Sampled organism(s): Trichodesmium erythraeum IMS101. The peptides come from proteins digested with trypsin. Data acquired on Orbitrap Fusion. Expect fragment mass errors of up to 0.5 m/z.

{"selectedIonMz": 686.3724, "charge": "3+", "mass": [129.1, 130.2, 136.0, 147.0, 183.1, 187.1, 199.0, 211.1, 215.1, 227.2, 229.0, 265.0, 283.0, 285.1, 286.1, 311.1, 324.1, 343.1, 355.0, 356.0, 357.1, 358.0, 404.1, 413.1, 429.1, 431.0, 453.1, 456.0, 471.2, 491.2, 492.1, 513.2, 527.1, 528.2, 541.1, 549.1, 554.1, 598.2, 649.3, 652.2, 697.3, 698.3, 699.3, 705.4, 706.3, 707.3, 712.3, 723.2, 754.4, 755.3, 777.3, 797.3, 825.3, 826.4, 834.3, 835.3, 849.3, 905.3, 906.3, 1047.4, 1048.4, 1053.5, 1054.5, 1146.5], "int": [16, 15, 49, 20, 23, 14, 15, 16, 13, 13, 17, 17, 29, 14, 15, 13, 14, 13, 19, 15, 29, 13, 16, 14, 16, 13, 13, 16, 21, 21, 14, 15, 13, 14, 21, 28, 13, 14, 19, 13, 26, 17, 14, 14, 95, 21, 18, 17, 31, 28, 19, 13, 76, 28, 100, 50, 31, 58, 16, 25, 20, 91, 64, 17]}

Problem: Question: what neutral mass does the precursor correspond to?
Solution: 2056.095 Da, i.e. (m/z − 1.00728) × 3.

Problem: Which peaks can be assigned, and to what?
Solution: y1 +K = 147.0, y3 +WA = 404.1, y4 +S = 491.2, y6 +GT = 649.3, y7 +G = 706.3, y8 +A = 777.3, y9 +G = 834.3, y10 +A = 905.3, y14²⁺ = 652.2, b6 = 598.2, b7 +V = 697.3, b8 +G = 754.4, b9 +A = 825.3, b9²⁺ = 413.1, b11 +ID = 1053.5, b11²⁺ = 527.1, y10²⁺ or b4-NH3 = 453.1, y7 iso1 = 707.3, b9 iso1 = 826.4, y9 iso1 = 835.3, y10 iso1 = 906.3, b11 iso1 = 1054.5

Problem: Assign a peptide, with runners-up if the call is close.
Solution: KLIDAGVGAIDVAGAGGTSWAK
Assignment confidence: confident

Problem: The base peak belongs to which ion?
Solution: m/z 834.3: y9, the last 9 residues (GAGGTSWAK), charge 1+.

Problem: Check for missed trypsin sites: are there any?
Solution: 1, on the C-terminal side of K1.

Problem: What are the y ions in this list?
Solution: y1, y3, y4, y6, y7, y8, y9, y10 and y14.

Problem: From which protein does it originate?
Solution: Isopentenyl-diphosphate delta-isomerase (fni, Q115F6), residues 207 to 228.